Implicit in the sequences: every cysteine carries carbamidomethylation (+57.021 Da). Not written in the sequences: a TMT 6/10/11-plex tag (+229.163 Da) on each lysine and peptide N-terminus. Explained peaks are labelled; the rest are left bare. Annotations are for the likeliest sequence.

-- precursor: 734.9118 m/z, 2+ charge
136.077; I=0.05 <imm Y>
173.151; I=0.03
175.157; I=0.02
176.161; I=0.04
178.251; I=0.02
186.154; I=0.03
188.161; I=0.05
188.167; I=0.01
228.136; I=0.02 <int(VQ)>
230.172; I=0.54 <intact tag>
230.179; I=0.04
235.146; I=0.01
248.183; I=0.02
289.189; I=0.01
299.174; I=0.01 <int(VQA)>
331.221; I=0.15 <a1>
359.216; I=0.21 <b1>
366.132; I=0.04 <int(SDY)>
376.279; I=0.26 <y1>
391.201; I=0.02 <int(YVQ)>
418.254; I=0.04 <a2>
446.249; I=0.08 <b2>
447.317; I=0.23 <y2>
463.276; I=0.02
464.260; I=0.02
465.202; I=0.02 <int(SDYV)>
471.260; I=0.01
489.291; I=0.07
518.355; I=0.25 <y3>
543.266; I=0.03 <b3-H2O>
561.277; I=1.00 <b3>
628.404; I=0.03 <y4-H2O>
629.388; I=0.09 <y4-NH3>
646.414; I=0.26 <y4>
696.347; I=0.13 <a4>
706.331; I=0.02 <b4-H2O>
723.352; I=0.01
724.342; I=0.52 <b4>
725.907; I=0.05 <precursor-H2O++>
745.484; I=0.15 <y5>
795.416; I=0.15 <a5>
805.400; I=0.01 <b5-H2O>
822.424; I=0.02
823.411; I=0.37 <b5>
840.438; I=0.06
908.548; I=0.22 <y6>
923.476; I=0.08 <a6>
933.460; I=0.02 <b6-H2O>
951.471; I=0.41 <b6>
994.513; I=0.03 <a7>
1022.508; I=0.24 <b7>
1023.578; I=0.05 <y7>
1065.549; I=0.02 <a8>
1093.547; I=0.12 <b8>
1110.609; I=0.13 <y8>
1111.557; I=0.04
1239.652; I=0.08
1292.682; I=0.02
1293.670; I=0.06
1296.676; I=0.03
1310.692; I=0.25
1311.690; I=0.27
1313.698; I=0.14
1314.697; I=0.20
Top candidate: ESDYVQAAK, 99%
Calculated mass: 1467.7975 Da
Error: +7.9 ppm
Explained intensity: 79%
Cleavages seen: 8 of 8
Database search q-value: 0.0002
Protein: Binding-protein-dependent transport systems inner membrane component (Dhaf_0455, B8G1Z9)
Location: 197-205
Protein's organism: Desulfitobacterium hafniense
Observed mass: 1467.809 Da

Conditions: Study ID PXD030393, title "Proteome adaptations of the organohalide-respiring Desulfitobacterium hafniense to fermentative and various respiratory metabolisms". Sample origin: Desulfitobacterium hafniense DCB-2. The sample: strain: DCB-2; material: cells; extract: OFF-Gel peptide fraction; fraction: 01. Digestion protease: trypsin. Mass spectrometer Orbitrap Fusion Lumos, fragmentation HCD.